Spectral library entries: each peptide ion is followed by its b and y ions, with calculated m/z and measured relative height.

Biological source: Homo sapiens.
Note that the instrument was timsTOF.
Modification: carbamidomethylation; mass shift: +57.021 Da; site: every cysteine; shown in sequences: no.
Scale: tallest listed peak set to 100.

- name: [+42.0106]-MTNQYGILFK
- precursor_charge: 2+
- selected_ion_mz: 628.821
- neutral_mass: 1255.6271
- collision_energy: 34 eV
294.181  83% (y2)
407.265  65% (y3)
517.208  8% (b4)
520.349  50% (y4)
577.371  100% (y5)
680.271  10% (b5)
737.292  52% (b6)
740.434  41% (y6)
868.493  54% (y7)
982.536  68% (y8)
1083.583  55% (y9)

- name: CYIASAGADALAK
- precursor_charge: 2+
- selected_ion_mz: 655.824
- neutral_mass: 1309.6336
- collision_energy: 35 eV
324.101  40% (b2)
402.271  26% (y4)
437.185  100% (b3)
508.222  28% (b4)
517.298  29% (y5)
645.357  75% (y7)
666.292  30% (b6)
716.394  56% (y8)
803.426  12% (y9)
874.463  87% (y10)
909.377  26% (b9)
980.414  51% (b10)
987.547  21% (y11)
1164.535  41% (b12)

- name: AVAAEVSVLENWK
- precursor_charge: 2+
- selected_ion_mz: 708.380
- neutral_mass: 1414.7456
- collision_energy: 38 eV
313.187  19% (b4)
576.278  91% (y4)
628.330  35% (b7)
689.362  100% (y5)
727.398  23% (b8)
788.430  62% (y6)
875.462  31% (y7)
1083.568  36% (b11)